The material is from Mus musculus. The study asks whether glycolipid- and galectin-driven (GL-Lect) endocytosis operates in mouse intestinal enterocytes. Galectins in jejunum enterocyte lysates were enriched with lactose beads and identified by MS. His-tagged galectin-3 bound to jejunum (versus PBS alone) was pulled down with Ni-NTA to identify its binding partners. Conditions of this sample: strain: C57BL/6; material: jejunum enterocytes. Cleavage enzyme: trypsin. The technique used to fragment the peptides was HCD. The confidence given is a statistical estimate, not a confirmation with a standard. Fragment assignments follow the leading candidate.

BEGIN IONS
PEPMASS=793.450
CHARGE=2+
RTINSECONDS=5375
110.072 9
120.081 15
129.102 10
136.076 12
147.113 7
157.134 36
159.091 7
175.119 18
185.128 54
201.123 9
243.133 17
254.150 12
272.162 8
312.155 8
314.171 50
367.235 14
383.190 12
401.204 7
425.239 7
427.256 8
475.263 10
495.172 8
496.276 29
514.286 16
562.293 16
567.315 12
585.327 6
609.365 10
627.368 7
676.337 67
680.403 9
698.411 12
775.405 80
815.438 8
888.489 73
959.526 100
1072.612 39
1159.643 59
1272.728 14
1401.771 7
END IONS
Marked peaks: y1+ = 175.12 | y4+ = 475.26 | y5+ = 562.29 | y6+ = 676.34 | y7+ = 775.41 | y8+ = 888.49 | y9+ = 959.53 | y10+ = 1072.61 | y11+ = 1159.64 | y12+ = 1272.73 | y13+ = 1401.77 | b2+ = 185.13 | b3+ = 314.17 | b4+ = 427.26 | b5+ = 514.29 | b6+ = 627.37 | b7+ = 698.41 | b5-H2O+ = 496.28 | b6-H2O+ = 609.37 | b7-H2O+ = 680.40 | a2+ = 157.13 | int LS = 201.12 | int LE = 243.13 | int SLA-H2O = 254.15 | int SLA = 272.16
Likeliest peptide: ALELSLALVNSSNVR
Certainty: 99%
Bond coverage: 11 of 14; From protein: AP-1 complex subunit gamma-like 2 (Ap1g2, O88512); Neutral mass: 1584.885 Da; Order taken from the database: A1-L2, S12-V14